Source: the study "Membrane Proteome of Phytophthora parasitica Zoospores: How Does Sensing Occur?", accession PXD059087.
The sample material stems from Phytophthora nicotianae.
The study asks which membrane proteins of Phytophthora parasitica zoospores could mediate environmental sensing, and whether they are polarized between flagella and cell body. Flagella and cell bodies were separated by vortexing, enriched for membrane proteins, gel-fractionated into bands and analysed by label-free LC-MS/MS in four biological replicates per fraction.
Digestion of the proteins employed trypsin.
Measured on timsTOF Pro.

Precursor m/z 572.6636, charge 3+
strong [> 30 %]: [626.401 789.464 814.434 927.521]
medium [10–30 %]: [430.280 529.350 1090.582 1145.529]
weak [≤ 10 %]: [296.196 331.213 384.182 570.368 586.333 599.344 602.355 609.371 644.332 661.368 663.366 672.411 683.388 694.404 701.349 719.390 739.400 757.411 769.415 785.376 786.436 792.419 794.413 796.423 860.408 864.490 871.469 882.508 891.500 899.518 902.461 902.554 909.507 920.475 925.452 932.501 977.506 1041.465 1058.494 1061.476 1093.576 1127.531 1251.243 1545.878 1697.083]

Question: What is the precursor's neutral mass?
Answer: 1714.969 Da, calculated as (m/z − 1.00728) × 3.

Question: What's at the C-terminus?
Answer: Arginine, written R.

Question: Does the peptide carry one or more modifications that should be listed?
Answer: No modification to report.

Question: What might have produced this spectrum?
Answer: GLGTKEDLIYPVVVGR
How sure: 99%
Competing matches: none

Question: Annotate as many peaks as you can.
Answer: [(626.401, "y6+"), (927.521, "b9+"), (814.434, "b8+"), (789.464, "y7+"), (529.350, "y5+"), (1090.582, "b10+"), (430.280, "y4+"), (701.349, "b7+"), (1545.878, "y14+"), (786.436, "a8+"), (796.423, "b8-H2O+"), (909.507, "b9-H2O+"), (609.371, "y6-NH3+"), (331.213, "y3+"), (296.196, "int(PVV)"), (902.554, "y8+"), (694.404, "y12++")]

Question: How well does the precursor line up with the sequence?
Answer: Error +4.2 ppm vs. calculated m/z 572.6612.